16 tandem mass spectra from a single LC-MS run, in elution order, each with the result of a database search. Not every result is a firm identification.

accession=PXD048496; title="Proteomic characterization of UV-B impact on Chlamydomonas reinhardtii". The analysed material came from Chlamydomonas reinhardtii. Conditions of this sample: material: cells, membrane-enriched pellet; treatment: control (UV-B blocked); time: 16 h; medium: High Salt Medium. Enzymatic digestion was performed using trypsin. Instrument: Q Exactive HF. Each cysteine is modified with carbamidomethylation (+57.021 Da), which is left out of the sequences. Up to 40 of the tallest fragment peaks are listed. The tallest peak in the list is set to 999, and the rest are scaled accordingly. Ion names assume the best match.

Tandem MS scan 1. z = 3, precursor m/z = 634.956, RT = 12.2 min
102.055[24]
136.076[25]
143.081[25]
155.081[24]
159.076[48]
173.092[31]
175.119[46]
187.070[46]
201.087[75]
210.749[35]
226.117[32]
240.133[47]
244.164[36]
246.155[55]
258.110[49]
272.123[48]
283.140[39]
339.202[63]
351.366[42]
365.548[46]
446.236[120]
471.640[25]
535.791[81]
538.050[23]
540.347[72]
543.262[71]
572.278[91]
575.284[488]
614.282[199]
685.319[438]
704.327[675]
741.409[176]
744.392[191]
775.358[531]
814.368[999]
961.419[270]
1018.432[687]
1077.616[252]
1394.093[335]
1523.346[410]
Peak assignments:
m/z 175.119: y(1) +R
m/z 246.155: y(2) +A
m/z 446.236: y(4) +AE
m/z 575.284: y(5) +E
m/z 704.327: y(6) +E
m/z 775.358: y(7) +A
m/z 961.419: y(9) +GE
m/z 1018.432: y(10) +G
m/z 543.262: b(5)
m/z 614.282: b(6) +A
m/z 685.319: b(7) +A
m/z 814.368: b(8) +E
m/z 143.081: int(AA)
m/z 159.076: int(GE-CO)
m/z 173.092: int(AE-CO)
m/z 187.070: int(GE)
m/z 201.087: int(AE)
m/z 258.110: int(EAG)
m/z 272.123: int(EAA)
m/z 102.055: imm. E
Assignment: GRAEEAAEAGGEAEEAEAR
Reliability: good
Could also be: n/a
PTMs: none | Monoisotopic mass: 1901.8351 Da | Backbone bonds with an ion: 12 of 18 | Source protein: Uncharacterized protein (CHLRE_07g357450v5, A0A2K3DLS5) | Organism: Chlamydomonas reinhardtii

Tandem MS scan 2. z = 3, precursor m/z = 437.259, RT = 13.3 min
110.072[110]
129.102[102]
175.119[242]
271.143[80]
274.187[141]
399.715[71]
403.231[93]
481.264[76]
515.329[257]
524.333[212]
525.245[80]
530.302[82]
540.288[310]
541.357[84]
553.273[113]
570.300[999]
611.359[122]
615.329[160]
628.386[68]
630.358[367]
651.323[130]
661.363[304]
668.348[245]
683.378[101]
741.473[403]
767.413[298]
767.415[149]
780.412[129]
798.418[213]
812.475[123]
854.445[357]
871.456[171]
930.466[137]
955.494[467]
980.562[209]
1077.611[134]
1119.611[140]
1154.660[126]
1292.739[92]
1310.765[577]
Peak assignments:
m/z 175.119: y(1) +R
m/z 515.329: y(5)
m/z 630.358: y(6) +D
m/z 767.415: y(7) +H
m/z 854.445: y(8) +S
m/z 955.494: y(9) +T
m/z 110.072: imm. H
Assignment: KLITSHDGGILR
Reliability: firm
Could also be: n/a
PTMs: none | Monoisotopic mass: 1308.7514 Da | Backbone bonds with an ion: 6 of 11 | Source protein: Eukaryotic translation initiation factor 3 subunit I (CHLRE_03g194400v5, A8IWL4) | Organism: Chlamydomonas reinhardtii

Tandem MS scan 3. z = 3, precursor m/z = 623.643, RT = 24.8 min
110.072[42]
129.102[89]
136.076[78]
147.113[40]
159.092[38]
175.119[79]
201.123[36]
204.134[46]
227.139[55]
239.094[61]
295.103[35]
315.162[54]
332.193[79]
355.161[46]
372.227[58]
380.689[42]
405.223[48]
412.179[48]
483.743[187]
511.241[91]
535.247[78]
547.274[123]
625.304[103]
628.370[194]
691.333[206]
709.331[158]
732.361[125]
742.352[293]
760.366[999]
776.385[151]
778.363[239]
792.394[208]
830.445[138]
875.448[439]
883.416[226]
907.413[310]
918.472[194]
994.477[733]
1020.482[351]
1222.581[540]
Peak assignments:
m/z 147.113: y(1) +K
m/z 204.134: y(2) +G
m/z 332.193: y(3) +Q
m/z 776.385: y(7)
m/z 875.448: y(8) +V
m/z 760.366: b(6)
m/z 380.689: b(6)++
m/z 994.477: b(8) +PH
m/z 547.274: b(9)++ +V
m/z 1222.581: b(10) +E
m/z 129.102: y(1)-H2O
m/z 315.162: y(3)-NH3
m/z 792.394: y(14)-H2O++
m/z 742.352: b(6)-H2O
m/z 201.123: int(LS)
m/z 110.072: imm. H
m/z 136.076: imm. Y
Assignment: (-17.03)-QRYELSPHVEISDQGK
Reliability: good
Could also be: n/a
PTMs: cyclisation to pyroglutamate on the N-terminus | Monoisotopic mass: 1867.9064 Da | Backbone bonds with an ion: 7 of 15 | Source protein: Protein kinase domain-containing protein (CHLRE_11g481000v5, A0A2K3D8P8) | Organism: Chlamydomonas reinhardtii

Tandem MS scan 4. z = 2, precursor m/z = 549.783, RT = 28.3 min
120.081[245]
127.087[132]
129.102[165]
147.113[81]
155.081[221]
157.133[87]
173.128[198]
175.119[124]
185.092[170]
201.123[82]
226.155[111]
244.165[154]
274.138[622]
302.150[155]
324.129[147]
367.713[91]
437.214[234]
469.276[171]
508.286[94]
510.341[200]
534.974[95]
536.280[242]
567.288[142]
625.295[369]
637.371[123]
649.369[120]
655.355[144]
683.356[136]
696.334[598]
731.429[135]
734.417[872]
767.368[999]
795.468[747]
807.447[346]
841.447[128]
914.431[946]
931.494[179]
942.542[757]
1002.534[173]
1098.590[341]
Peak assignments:
m/z 175.119: y(1) +R
m/z 625.295: y(5)
m/z 696.334: y(6) +A
m/z 767.368: y(7) +A
m/z 914.431: y(8) +F
m/z 157.133: a(2)
m/z 120.081: imm. F
Assignment: ALFAAYSEAR
Reliability: firm
Could also be: n/a
PTMs: none | Monoisotopic mass: 1097.5506 Da | Backbone bonds with an ion: 5 of 9 | Source protein: glycine--tRNA ligase (CHLRE_10g433000v5, A0A2K3D9Z9) | Organism: Chlamydomonas reinhardtii
Apparently also in the isolation window: GPFVADHLLK (2+), giving y(1) 147.113, b(2) 155.081, b(3) 302.150, y(4) 510.341, y(7) 795.468, y(8) 942.542

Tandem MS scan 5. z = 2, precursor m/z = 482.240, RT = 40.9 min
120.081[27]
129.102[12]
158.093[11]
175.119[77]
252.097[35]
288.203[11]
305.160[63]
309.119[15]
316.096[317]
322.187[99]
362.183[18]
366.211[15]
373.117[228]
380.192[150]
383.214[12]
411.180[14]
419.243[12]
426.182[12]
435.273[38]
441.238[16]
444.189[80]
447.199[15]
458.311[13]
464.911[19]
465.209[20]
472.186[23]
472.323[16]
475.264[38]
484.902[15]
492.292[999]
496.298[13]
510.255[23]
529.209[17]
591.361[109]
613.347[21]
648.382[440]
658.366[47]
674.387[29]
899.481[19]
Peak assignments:
m/z 175.119: y(1) +R
m/z 322.187: y(2) +F
m/z 435.273: y(3) +L
m/z 492.292: y(4) +G
m/z 591.361: y(5) +V
m/z 648.382: y(6) +G
m/z 316.096: b(3) +(-17.03)-QGM(+15.99)
m/z 373.117: b(4) +G
m/z 472.186: b(5) +V
m/z 529.209: b(6) +G
m/z 158.093: y(1)-NH3
m/z 305.160: y(2)-NH3
m/z 475.264: y(4)-NH3
m/z 252.097: b(3)-CH4SO
m/z 309.119: b(4)-CH4SO
m/z 465.209: b(6)-CH4SO
m/z 444.189: a(5)
m/z 120.081: imm. F
Assignment: (-17.03)-QGM(+15.99)GVGLFR
Reliability: firm
Could also be: n/a
PTMs: cyclisation to pyroglutamate on the N-terminus and oxidation on M3 | Monoisotopic mass: 962.4644 Da | Backbone bonds with an ion: 6 of 8 | Source protein: Small ribosomal subunit protein eS19 (CHLRE_02g106600v5, A8I403) | Organism: Chlamydomonas reinhardtii

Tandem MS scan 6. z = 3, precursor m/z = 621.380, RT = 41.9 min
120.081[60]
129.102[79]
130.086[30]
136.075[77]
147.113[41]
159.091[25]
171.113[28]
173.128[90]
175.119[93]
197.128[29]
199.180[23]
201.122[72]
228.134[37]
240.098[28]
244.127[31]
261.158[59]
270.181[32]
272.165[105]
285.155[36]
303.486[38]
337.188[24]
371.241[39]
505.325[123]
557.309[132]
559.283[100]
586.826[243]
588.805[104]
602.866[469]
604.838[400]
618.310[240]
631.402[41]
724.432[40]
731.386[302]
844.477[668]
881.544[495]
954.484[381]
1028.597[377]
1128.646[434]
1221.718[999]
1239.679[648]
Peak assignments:
m/z 175.119: y(1) +R
m/z 881.544: y(8)
m/z 505.325: y(9)++ +K
m/z 1221.718: y(11) +PD
m/z 201.122: b(2) +SL
m/z 272.165: b(3) +A
m/z 602.866: y(11)-NH3++
m/z 173.128: a(2)
Assignment: SLAALGKPDKPLQLAALR
Reliability: good
Could also be: n/a
PTMs: none | Monoisotopic mass: 1861.1149 Da | Backbone bonds with an ion: 6 of 17 | Source protein: Signal recognition particle receptor subunit beta (CHLRE_17g718350v5, A8JII1) | Organism: Chlamydomonas reinhardtii

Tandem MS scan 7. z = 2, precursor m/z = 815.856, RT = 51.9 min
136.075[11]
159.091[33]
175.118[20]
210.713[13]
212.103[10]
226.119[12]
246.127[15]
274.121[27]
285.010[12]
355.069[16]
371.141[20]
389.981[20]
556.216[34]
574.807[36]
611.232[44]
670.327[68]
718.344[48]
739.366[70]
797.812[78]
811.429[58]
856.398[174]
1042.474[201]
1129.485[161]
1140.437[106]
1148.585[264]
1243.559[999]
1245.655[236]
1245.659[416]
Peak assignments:
m/z 175.118: y(1) +R
m/z 670.327: y(5)
m/z 856.398: y(7) +GE
m/z 1042.474: y(8) +W
m/z 1129.485: y(9) +S
m/z 1243.559: y(11) +GG
m/z 371.141: b(3)-NH3
m/z 274.121: int(SW)
m/z 136.075: imm. Y
m/z 159.091: imm. W
Assignment: NSWGGSWGEQGYFR
Reliability: good
Could also be: n/a
PTMs: none | Monoisotopic mass: 1629.6961 Da | Backbone bonds with an ion: 6 of 13 | Source protein: Granulins domain-containing protein (CHLRE_05g247851v5, A8I5R9) | Organism: Chlamydomonas reinhardtii

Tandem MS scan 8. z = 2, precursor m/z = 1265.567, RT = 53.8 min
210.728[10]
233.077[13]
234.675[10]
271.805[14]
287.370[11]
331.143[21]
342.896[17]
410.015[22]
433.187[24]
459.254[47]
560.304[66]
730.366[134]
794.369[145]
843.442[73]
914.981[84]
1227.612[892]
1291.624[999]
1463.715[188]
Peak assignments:
m/z 459.254: y(5)
m/z 560.304: y(6) +T
m/z 794.369: y(8) +SM(+15.99)
m/z 1291.624: y(13)
m/z 1463.715: y(15) +AT
m/z 331.143: b(3) +GLC
m/z 1227.612: y(13)-CH4SO
Assignment: GLCSNFLCDATPGTEISM(+15.99)TGPTGK
Reliability: good
Could also be: n/a
PTMs: oxidation on M18 | Monoisotopic mass: 2529.1186 Da | Backbone bonds with an ion: 6 of 23

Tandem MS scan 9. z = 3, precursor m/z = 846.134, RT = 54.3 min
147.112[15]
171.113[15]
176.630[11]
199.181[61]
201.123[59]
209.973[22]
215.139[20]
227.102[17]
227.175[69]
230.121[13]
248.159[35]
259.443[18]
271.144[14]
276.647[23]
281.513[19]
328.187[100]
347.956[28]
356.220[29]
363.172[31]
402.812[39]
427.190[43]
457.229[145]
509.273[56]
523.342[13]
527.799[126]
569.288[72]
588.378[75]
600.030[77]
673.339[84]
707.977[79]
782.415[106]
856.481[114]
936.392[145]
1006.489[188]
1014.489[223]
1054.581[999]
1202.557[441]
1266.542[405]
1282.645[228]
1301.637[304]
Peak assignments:
m/z 147.112: y(1) +K
m/z 248.159: y(2) +T
m/z 588.378: y(5) +NII
m/z 856.481: y(8) +GPN
m/z 1054.581: y(10) +PT
m/z 527.799: y(10)++
m/z 227.175: b(2) +LL
m/z 199.181: a(2)
m/z 356.220: int(LLE)
Assignment: LLLESSGLKPEDVTPTGPNNIITK
Reliability: good
Could also be: n/a
PTMs: none | Monoisotopic mass: 2535.3796 Da | Backbone bonds with an ion: 6 of 23

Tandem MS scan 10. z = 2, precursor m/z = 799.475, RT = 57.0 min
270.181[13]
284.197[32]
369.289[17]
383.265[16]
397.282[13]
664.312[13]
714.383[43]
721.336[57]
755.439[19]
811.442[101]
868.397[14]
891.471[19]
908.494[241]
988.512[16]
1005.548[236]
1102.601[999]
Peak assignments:
m/z 714.383: y(8)
m/z 811.442: y(9) +P
m/z 908.494: y(10) +P
m/z 1005.548: y(11) +P
m/z 1102.601: y(12) +P
m/z 284.197: b(3) +LLG
m/z 397.282: b(4) +L
m/z 891.471: y(10)-NH3
m/z 369.289: a(4)
m/z 270.181: int(GLV)
m/z 383.265: int(LGLV)
Assignment: LLGLVPPPPPAGGGSLR
Reliability: good
Could also be: n/a
PTMs: none | Monoisotopic mass: 1596.9352 Da | Backbone bonds with an ion: 7 of 16 | Source protein: SPX domain-containing protein (CHLRE_09g402775v5, A0A2K3DF66) | Organism: Chlamydomonas reinhardtii

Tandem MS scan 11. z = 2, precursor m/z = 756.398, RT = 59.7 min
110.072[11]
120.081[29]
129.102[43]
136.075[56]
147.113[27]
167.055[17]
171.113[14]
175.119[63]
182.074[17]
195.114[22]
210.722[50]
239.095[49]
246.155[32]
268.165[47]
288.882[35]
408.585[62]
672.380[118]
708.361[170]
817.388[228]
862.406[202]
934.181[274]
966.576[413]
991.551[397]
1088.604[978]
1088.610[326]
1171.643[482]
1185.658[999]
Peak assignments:
m/z 175.119: y(1) +R
m/z 708.361: y(5)
m/z 991.551: y(8) +GII
m/z 1088.610: y(9) +P
m/z 1185.658: y(10) +P
m/z 268.165: int(PGI)
m/z 136.075: imm. Y
Assignment: YYPPGIILQYER
Reliability: good
Could also be: n/a
PTMs: none | Monoisotopic mass: 1510.7820 Da | Backbone bonds with an ion: 5 of 11

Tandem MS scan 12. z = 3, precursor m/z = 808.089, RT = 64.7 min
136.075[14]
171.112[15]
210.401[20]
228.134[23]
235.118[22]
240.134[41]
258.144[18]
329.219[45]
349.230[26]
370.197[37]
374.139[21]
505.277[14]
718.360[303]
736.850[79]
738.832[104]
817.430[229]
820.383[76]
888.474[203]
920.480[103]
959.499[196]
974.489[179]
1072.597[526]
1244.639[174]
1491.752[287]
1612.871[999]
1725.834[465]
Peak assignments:
m/z 718.360: y(7)
m/z 817.430: y(8) +V
m/z 888.474: y(9) +A
m/z 959.499: y(10) +A
m/z 1072.597: y(11) +L
m/z 1491.752: y(14) +CCV
m/z 1725.834: y(16) +PH
m/z 258.144: b(3) +VSA
m/z 240.134: b(3)-H2O
m/z 171.112: int(AV)
m/z 228.134: int(VQ)
m/z 235.118: int(PH)
Assignment: VSAVQVIPHCCVLAAVGQGMVAR
Reliability: good
Could also be: n/a
PTMs: only the fixed ones | Monoisotopic mass: 2421.2443 Da | Backbone bonds with an ion: 8 of 22 | Source protein: ACT domain-containing protein (CHLRE_18g749447v5, A0A2K3CNJ5) | Organism: Chlamydomonas reinhardtii

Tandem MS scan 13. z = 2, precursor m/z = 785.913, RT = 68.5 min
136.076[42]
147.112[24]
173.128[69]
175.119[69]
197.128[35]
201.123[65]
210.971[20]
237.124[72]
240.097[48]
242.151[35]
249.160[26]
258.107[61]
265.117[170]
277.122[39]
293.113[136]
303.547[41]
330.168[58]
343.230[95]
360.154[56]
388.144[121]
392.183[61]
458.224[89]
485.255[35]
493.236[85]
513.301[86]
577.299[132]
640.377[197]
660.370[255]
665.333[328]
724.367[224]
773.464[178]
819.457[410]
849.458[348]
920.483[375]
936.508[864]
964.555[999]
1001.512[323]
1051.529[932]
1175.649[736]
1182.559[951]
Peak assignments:
m/z 147.112: y(1) +K
m/z 343.230: y(3) +PV
m/z 577.299: y(5) +SM(+15.99)
m/z 724.367: y(6) +F
m/z 201.123: b(2) +SL
m/z 330.168: b(3) +E
m/z 458.224: b(4) +Q
m/z 513.301: y(5)-CH4SO
m/z 660.370: y(6)-CH4SO
m/z 173.128: a(2)
m/z 136.076: imm. Y
Assignment: SLEQIYLFSM(+15.99)PVK
Reliability: good
Could also be: n/a
PTMs: oxidation on M10 | Monoisotopic mass: 1569.8113 Da | Backbone bonds with an ion: 7 of 12 | Source protein: Small ribosomal subunit protein uS5 (CHLRE_01g039250v5, A0A2K3E794) | Organism: Chlamydomonas reinhardtii
Apparently also in the isolation window: SDNAMMAALAAAGYGR (2+), giving y(1) 175.119, b(4) 388.144, y(7) 665.333, y(9) 849.458, y(11) 1051.529

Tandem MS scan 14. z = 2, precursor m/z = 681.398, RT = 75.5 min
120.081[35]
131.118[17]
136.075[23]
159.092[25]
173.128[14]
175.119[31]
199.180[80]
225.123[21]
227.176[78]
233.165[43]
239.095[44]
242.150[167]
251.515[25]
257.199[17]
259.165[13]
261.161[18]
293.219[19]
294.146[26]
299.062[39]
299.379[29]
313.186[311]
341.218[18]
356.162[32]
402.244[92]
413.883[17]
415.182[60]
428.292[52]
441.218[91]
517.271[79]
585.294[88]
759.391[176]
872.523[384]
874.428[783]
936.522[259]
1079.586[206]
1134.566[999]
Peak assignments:
m/z 294.146: y(2) +M(+15.99)K
m/z 441.218: y(3) +F
m/z 936.522: y(8)
m/z 242.150: b(2) +IQ
m/z 313.186: b(3) +A
m/z 872.523: y(8)-CH4SO
m/z 225.123: b(2)-NH3
m/z 120.081: imm. F
Assignment: IQALPTIALFM(+15.99)K
Reliability: good
Could also be: n/a
PTMs: oxidation on M11 | Monoisotopic mass: 1360.7788 Da | Backbone bonds with an ion: 5 of 11 | Source protein: Thioredoxin y (TRXy, Q84XS2) | Organism: Chlamydomonas reinhardtii

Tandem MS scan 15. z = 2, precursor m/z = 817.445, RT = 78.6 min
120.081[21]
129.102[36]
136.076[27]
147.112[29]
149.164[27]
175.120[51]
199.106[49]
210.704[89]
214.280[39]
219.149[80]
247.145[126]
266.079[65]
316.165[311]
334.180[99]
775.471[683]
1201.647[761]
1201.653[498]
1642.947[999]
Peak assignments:
m/z 147.112: y(1) +K
m/z 775.471: y(7)
m/z 1201.647: y(11)
m/z 247.145: b(2) +VF
m/z 334.180: b(3) +S
m/z 129.102: y(1)-H2O
m/z 316.165: b(3)-H2O
m/z 219.149: a(2)
m/z 120.081: imm. F
Assignment: VFSVPEEAPFTAVLK
Reliability: good
Could also be: n/a
PTMs: none | Monoisotopic mass: 1632.8763 Da | Backbone bonds with an ion: 5 of 14

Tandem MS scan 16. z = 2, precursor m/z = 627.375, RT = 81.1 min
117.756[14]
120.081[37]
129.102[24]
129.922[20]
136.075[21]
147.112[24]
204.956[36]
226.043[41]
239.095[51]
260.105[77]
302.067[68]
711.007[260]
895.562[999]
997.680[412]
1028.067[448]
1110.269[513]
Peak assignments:
m/z 895.562: y(8)
m/z 260.105: b(2) +VC
Assignment: VCVPNIIAVLR
Reliability: tentative
Could also be: n/a